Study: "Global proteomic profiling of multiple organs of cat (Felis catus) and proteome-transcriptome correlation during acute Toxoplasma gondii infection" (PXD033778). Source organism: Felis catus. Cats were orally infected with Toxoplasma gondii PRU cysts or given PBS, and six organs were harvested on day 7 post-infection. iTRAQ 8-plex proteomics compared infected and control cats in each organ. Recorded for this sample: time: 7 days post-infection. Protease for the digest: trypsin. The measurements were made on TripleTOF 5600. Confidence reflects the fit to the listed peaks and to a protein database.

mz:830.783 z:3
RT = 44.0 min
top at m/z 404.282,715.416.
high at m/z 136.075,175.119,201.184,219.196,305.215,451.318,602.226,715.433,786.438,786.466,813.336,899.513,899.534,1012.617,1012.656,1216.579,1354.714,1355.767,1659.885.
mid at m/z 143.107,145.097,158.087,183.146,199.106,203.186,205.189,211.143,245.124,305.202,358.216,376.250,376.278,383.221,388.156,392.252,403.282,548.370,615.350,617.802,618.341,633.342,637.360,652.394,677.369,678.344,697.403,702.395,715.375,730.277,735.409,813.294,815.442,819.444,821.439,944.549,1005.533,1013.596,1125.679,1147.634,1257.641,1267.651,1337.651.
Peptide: (itraq8)-VPTGC(cam)GEQTMILLAPTLAASR
Chance of being right: 0.90
Mods: an iTRAQ 8-plex tag on the N-terminus and carbamidomethylation on C5 | Cleavages seen: 8 of 20 | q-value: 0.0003 | Taxon: Felis catus | Residues the ladder does not order: P2-C5, G6-M10, P15-S20
Annotation: 404.282: b1, 715.416: y7, 899.534: y9, 1012.617: y10, 175.119: y1, 602.226: internal-PTGC(cam)GE, 786.438: y8, 305.215: cleaved tag, 1216.579: b9-H2O, 697.403: y7-H2O, 1125.679: y11, 358.216: internal-MIL, 245.124: y2-NH3, 819.444: b5